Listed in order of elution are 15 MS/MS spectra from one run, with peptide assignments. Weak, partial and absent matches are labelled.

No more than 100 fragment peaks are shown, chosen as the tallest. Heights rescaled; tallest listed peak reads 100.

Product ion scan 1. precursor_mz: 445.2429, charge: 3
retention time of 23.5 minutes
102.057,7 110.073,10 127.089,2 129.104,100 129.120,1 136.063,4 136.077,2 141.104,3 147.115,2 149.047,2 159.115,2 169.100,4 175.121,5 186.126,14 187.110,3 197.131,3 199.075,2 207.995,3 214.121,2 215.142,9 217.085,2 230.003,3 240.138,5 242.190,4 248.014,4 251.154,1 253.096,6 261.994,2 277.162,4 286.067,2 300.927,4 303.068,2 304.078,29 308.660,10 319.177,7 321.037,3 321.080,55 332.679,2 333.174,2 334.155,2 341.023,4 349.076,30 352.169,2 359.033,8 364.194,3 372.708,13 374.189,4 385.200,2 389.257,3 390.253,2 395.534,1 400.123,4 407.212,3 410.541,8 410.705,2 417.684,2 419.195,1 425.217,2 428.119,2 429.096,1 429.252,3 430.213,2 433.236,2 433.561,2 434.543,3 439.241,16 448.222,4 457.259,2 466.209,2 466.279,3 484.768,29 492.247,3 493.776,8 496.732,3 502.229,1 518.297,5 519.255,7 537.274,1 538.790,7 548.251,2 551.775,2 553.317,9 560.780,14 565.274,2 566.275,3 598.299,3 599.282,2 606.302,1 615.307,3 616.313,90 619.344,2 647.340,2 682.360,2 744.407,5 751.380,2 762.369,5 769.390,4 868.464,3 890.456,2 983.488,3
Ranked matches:
1) EKSVKDEETIR	85%
Molecular formula: C55H96N16O22; Mass error: +13.7 ppm; Species: Carnobacterium maltaromaticum; Residues the ladder does not order: E1-K2, S3-V4, T9-I10
Peak identities: {"439.241": "p-18^3", "186.126": "y3-18^2", "102.057": "a1", "538.790": "y9^2", "518.297": "y4", "175.121": "y1", "240.138": "b2-18", "762.369": "y6", "389.257": "y3", "647.340": "y5", "890.456": "y7"}

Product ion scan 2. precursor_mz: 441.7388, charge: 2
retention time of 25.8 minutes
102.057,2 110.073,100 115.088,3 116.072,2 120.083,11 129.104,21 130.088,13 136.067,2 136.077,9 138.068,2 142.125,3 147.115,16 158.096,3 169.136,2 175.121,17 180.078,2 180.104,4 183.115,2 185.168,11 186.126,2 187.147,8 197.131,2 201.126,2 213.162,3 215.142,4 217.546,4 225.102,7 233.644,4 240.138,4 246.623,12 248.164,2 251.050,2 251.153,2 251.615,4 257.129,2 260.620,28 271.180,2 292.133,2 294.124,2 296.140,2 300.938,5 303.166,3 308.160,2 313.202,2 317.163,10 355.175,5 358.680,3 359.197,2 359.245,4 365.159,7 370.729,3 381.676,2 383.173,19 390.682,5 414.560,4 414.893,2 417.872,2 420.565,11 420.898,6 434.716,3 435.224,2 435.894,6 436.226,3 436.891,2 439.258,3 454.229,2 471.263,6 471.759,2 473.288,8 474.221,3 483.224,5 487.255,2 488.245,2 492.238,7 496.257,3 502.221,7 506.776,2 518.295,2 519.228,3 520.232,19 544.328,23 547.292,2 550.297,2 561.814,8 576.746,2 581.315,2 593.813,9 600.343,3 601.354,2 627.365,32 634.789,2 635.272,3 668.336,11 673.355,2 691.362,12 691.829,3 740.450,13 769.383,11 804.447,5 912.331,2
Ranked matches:
1) ITYQETK	55%
Peak identities: {"129.104": "y1-18", "147.115": "y1", "130.088": "y1-17", "769.383": "y6", "668.336": "y5", "136.077": "imm(Y)", "187.147": "a2", "215.142": "b2", "248.164": "y2", "197.131": "b2-18", "488.245": "y4-17", "487.255": "y4-18", "102.057": "imm(E)", "359.197": "y3-18"}
Looks chimeric with: HSSAHLM(ox)ANALR, 3+, precursor 441.90. Ions: y1 175.121, b2 225.102, y3 359.245, b4 383.173, y4 473.288, b5 520.232, y5 544.328, y6 691.362, y7 804.447

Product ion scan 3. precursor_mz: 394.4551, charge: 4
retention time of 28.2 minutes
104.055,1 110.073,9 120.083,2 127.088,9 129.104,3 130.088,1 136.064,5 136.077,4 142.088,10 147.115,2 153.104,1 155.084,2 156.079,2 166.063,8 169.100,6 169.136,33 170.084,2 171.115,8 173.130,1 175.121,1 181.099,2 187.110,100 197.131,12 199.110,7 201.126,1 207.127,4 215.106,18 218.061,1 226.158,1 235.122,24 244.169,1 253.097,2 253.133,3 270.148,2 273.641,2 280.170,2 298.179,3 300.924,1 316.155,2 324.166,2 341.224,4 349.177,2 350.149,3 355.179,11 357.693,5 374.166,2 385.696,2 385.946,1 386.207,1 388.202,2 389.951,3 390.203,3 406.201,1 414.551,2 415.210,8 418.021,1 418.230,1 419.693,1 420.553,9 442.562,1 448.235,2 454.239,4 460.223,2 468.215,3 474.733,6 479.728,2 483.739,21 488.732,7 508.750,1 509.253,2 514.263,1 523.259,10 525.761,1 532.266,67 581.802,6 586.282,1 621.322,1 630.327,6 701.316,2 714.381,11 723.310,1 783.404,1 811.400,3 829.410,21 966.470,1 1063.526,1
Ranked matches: unknown

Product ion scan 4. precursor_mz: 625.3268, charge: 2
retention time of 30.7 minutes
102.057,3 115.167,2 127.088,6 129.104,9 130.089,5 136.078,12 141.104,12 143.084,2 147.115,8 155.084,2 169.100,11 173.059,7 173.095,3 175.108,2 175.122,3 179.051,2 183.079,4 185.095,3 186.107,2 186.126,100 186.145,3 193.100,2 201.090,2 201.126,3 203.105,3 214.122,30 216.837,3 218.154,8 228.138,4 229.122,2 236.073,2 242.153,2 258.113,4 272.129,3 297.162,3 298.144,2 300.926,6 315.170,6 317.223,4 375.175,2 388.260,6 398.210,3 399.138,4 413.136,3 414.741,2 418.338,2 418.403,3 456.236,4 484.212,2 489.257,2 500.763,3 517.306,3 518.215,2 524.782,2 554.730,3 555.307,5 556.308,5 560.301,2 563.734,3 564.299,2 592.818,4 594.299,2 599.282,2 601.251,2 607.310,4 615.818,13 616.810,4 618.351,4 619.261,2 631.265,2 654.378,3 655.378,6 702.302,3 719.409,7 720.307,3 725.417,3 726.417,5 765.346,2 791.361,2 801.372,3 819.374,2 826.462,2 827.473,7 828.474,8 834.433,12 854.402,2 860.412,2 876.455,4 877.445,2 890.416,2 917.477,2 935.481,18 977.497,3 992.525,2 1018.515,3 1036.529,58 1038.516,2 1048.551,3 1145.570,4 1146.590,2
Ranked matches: unassigned

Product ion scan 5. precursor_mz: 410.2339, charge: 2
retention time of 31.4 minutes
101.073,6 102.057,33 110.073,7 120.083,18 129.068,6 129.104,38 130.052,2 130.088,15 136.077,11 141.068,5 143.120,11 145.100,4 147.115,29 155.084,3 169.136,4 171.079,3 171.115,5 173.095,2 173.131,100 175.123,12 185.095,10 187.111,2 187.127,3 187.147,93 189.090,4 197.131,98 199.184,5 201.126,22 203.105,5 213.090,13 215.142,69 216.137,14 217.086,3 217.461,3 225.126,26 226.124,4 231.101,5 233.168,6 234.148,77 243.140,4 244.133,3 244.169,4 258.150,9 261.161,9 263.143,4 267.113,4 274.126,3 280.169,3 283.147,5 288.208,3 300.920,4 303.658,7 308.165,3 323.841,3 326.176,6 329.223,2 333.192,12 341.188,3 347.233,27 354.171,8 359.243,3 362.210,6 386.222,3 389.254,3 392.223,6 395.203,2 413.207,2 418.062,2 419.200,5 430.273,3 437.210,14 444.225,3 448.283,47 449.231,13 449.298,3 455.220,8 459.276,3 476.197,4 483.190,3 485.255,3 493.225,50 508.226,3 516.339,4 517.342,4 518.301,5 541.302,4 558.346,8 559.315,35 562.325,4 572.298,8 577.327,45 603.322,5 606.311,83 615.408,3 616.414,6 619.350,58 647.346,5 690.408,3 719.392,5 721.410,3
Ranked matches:
1) SLGISTNK	75%
Peak identities: {"173.131": "a2", "619.350": "y6", "129.104": "y1-18", "559.315": "b6", "147.115": "y1", "225.126": "y4^2", "201.126": "b2", "130.088": "y1-17", "449.231": "y4", "261.161": "y2", "258.150": "b3", "362.210": "y3", "562.325": "y5", "541.302": "b6-18", "244.133": "y2-17"}

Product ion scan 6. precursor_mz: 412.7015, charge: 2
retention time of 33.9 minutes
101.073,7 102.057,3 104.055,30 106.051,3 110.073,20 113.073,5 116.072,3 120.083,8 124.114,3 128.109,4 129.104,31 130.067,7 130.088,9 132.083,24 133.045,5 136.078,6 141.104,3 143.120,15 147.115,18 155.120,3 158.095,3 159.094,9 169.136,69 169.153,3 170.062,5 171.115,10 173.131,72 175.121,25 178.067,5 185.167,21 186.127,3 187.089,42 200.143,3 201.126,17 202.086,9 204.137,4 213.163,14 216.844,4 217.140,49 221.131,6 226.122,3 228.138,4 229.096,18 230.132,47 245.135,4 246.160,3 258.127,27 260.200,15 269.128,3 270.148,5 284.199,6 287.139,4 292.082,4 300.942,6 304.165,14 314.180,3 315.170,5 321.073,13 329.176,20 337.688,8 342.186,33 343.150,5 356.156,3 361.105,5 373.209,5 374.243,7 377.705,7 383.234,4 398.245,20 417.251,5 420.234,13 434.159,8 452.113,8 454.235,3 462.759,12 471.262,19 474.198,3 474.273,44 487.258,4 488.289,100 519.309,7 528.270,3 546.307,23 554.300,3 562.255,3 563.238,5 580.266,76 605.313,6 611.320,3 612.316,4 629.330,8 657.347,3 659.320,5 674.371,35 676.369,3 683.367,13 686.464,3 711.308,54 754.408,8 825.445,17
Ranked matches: none found

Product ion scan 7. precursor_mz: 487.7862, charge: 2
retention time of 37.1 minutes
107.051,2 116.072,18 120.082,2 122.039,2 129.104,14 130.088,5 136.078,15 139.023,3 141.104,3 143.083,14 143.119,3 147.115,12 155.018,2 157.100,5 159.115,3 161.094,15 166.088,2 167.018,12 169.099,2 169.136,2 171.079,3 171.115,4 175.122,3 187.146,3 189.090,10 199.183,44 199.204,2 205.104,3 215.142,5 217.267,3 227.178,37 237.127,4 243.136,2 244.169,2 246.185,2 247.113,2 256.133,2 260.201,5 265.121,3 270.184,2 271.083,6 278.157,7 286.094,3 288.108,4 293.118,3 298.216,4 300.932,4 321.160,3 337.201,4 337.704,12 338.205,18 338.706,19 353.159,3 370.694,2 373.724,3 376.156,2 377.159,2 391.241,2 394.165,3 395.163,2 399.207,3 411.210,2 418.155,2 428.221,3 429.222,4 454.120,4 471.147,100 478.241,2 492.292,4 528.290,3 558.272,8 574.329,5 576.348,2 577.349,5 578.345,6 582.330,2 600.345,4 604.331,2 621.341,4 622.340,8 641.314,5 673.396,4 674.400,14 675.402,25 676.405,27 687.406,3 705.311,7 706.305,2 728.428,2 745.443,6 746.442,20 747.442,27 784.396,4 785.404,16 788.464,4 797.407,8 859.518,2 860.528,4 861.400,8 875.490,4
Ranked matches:
1) VSTLGQELK	90%
Molecular formula: C42H75N11O15; Mass error: +13.8 ppm; Residues the ladder does not order: G5-E7
Peak identities: {"129.104": "y1-18", "147.115": "y1", "260.201": "y2", "574.329": "y5", "130.088": "y1-17", "788.464": "y7", "875.490": "y8", "159.115": "a2", "687.406": "y6", "169.099": "b2-18"}
Looks chimeric with: IGVM(ox)YYGR, 2+, precursor 487.75. Ions: b2 171.115, y1 175.122, b3 270.184, y4 558.272, y5 705.311, y7 861.400

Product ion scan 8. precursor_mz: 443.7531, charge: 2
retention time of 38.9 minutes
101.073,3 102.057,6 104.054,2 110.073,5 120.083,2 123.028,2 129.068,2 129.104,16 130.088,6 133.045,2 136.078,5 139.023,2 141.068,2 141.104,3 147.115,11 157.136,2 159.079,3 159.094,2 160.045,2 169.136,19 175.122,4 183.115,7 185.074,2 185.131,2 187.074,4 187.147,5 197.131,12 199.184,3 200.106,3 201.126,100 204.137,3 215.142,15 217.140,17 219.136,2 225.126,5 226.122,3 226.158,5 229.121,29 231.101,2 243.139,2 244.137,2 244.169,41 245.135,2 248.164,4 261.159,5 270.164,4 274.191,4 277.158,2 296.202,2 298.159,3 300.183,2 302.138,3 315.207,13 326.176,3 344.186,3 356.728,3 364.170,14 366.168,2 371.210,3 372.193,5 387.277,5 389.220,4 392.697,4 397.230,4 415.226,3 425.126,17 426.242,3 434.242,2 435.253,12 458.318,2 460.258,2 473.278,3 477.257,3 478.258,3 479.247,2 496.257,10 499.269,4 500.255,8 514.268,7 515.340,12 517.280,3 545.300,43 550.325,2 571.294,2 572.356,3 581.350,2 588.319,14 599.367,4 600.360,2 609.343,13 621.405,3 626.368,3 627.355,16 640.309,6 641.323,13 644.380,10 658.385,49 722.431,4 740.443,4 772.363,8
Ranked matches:
1) DLITEAPK	75%
Peak identities: {"201.126": "a2", "658.385": "y6", "545.300": "y5", "244.169": "y2", "229.121": "b2", "129.104": "y1-18", "315.207": "y3", "147.115": "y1", "102.057": "imm(E)", "130.088": "y1-17", "226.158": "y2-18", "426.242": "y4-18", "302.138": "TEA internal", "326.176": "ITE-18 internal", "415.226": "ITEA internal", "344.186": "ITE internal"}
Looks chimeric with: EIRDLLAQQNK, 3+, precursor 443.26. Ions: b2 243.139, y2 261.159, y3 389.220, b4 514.268, y4 517.280, y5 588.319, b5 627.355, b6 740.443

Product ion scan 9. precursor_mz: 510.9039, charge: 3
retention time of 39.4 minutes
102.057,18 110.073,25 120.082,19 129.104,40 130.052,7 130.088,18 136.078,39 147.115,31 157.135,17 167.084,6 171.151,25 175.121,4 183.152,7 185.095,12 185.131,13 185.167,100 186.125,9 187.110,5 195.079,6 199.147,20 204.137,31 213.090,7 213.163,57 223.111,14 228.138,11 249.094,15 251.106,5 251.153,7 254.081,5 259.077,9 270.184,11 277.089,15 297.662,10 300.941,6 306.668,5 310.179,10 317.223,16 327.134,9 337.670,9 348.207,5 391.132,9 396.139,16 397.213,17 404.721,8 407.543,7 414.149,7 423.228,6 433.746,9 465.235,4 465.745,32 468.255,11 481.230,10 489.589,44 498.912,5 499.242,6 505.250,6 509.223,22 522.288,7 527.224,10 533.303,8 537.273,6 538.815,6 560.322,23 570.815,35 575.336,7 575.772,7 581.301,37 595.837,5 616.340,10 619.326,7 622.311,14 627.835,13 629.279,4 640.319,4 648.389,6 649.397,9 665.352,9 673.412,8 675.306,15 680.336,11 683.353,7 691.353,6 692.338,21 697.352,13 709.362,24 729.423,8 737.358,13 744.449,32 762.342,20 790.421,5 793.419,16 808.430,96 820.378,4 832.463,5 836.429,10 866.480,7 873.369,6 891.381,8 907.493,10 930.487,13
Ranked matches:
1) EM(ox)HLLESYDSYK	99%
Molecular formula: C67H99N15O24S; Mass error: +12.4 ppm; Species: Carnobacterium maltaromaticum; Residues the ladder does not order: E1-M2, Y8-D9
Peak identities: {"129.104": "y1-18", "136.078": "imm(Y)", "147.115": "y1", "110.073": "imm(H)", "509.223": "b4-18", "762.342": "y6", "130.088": "y1-17", "102.057": "a1", "397.213": "y3", "396.139": "b3-18", "277.089": "b2", "249.094": "a2", "675.306": "y5", "622.311": "b5-18", "310.179": "y2", "259.077": "b2-18", "891.381": "y7", "414.149": "b3", "213.090": "b2-64", "873.369": "y7-18", "640.319": "b5"}

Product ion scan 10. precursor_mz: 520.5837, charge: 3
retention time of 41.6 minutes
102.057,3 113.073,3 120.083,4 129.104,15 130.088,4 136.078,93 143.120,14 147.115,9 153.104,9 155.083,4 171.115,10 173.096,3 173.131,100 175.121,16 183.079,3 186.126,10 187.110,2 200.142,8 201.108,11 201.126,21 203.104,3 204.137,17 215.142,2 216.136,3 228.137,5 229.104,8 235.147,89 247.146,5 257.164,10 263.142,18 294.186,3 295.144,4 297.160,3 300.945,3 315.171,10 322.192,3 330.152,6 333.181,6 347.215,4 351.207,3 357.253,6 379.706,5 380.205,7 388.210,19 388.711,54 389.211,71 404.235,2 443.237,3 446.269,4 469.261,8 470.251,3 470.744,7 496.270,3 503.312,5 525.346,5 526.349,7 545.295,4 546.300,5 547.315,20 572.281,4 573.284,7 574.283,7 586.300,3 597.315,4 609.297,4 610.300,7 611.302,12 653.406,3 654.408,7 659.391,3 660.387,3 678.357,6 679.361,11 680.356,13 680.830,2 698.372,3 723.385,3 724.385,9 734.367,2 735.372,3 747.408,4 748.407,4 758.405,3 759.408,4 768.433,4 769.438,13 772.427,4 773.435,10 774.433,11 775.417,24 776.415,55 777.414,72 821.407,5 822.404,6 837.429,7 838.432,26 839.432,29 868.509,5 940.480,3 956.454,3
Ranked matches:
1) EAGMSKEETQFFR	65%
Peak identities: {"175.121": "y1", "680.356": "y5-18", "469.261": "y3", "120.083": "imm(F)", "597.315": "y4", "173.096": "a2", "956.454": "y7", "586.300": "y9^2", "322.192": "y2", "183.079": "b2-18", "698.372": "y5", "102.057": "a1"}
Looks chimeric with: GLVDGAPAPIK, 2+, precursor 519.31. Ions: y1 147.115, b2 171.115, y3 357.253, y5 525.346, y7 653.406, y8 768.433

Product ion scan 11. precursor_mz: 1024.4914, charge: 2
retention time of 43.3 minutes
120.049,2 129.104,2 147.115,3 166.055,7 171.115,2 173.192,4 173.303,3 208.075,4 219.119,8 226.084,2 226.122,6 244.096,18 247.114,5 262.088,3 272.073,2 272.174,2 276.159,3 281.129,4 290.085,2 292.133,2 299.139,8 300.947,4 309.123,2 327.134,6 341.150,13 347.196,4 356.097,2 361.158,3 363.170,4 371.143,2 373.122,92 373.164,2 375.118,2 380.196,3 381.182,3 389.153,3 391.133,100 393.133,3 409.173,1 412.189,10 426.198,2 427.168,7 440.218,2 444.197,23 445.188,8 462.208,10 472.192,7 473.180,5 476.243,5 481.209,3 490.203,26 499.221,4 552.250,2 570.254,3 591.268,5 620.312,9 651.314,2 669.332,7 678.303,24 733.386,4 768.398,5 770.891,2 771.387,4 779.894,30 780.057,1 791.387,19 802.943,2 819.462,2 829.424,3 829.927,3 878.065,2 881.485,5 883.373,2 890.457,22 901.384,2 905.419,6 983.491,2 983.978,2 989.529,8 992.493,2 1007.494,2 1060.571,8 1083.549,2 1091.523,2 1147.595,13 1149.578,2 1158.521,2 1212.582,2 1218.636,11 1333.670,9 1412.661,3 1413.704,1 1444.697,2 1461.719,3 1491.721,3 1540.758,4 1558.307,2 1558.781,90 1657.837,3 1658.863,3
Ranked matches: none found

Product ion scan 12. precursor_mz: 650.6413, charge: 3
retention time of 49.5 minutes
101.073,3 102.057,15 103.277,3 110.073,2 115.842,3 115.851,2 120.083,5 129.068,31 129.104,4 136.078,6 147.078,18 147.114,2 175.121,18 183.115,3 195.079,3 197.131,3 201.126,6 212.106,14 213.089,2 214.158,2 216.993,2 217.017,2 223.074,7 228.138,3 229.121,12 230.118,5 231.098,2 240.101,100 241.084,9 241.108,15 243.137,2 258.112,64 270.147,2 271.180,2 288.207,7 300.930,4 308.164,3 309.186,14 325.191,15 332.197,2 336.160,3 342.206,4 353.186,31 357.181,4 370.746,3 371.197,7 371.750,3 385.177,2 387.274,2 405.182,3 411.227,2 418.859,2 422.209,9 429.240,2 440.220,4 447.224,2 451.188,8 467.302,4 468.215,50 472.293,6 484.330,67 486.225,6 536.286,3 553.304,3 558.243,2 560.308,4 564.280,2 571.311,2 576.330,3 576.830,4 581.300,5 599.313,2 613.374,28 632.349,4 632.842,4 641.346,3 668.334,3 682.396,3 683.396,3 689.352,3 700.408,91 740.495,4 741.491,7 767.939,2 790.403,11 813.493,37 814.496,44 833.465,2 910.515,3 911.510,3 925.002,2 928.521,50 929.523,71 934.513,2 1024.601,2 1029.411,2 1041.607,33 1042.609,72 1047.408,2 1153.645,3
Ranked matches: no reliable match

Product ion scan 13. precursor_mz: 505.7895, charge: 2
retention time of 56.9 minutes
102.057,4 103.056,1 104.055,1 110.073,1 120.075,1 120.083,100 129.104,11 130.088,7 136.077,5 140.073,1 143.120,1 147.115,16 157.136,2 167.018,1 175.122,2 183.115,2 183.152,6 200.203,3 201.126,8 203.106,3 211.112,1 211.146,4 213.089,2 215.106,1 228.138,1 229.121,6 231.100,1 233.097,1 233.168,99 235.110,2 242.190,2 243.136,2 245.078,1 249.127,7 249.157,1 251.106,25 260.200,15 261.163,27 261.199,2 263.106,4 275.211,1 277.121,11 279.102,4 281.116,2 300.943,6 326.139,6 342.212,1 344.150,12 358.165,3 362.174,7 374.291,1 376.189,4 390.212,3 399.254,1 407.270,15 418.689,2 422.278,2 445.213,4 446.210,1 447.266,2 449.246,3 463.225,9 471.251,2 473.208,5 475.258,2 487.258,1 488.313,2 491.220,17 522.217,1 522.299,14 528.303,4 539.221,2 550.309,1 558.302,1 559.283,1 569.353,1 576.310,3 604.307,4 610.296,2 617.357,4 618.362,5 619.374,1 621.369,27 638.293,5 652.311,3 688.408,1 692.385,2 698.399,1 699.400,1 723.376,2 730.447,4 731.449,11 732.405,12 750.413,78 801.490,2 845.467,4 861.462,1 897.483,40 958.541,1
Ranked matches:
1) LFEVDFIK	98%
Molecular formula: C50H75N9O13; Mass error: +15.8 ppm; Species: Carnobacterium maltaromaticum; Residues the ladder does not order: none
Peak identities: {"120.083": "imm(F)", "233.168": "a2", "750.413": "y6", "897.483": "y7", "261.163": "b2", "621.369": "y5", "491.220": "FEVD internal", "147.115": "y1", "407.270": "y3", "260.200": "y2", "522.299": "y4", "344.150": "EVD internal", "732.405": "y6-18", "129.104": "y1-18", "277.121": "FE internal", "201.126": "EV-28 internal", "362.174": "VDF internal", "130.088": "y1-17", "249.127": "FE-28 internal", "326.139": "EVD-18 internal", "229.121": "EV internal", "376.189": "FEV internal", "263.106": "DF internal", "102.057": "imm(E)", "604.307": "b5", "576.310": "a5", "449.246": "y7^2", "242.190": "y2-18", "235.110": "DF-28 internal", "475.258": "VDFI internal", "211.112": "EV-18 internal", "215.106": "VD internal"}

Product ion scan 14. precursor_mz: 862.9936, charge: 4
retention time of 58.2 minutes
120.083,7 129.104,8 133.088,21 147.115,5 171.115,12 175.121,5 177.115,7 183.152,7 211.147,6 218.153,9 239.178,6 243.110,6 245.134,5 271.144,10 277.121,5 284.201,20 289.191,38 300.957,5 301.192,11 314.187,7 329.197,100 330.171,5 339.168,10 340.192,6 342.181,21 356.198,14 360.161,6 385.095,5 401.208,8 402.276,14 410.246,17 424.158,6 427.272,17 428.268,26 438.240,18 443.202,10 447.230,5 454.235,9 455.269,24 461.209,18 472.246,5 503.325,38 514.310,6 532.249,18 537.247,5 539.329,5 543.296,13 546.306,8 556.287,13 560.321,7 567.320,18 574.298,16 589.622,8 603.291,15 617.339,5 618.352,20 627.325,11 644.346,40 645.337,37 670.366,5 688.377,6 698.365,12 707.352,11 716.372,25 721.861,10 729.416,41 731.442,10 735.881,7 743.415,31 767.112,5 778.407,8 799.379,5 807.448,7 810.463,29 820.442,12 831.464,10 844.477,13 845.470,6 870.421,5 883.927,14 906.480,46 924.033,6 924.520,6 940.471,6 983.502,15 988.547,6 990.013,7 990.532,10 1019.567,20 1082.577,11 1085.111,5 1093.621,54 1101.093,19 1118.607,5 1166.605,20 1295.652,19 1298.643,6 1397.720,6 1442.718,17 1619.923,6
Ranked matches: none found

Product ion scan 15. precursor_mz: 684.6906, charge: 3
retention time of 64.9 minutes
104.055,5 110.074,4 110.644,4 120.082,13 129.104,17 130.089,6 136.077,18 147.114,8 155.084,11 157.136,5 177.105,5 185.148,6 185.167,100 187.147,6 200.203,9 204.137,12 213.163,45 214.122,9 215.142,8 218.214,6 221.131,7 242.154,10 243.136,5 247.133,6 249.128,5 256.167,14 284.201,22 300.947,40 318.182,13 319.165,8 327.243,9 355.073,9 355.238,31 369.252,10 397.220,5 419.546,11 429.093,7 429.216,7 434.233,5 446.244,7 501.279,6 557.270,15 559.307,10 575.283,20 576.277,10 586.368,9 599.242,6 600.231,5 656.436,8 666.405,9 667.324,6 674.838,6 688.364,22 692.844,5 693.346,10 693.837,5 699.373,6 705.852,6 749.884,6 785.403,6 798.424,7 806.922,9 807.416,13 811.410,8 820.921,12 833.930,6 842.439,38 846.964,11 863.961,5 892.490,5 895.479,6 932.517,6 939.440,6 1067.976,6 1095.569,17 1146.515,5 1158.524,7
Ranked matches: not identified

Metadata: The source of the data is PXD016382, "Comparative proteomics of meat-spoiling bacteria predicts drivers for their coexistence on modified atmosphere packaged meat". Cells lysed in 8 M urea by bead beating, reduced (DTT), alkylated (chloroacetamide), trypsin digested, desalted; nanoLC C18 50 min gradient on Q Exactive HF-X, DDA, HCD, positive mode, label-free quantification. The sample: material: bacterial cells; medium: meat simulation medium; time: exponential growth phase. Proteolytic enzyme: trypsin. The measurements used Q Exactive HF-X as the mass spectrometer and HCD for fragmentation.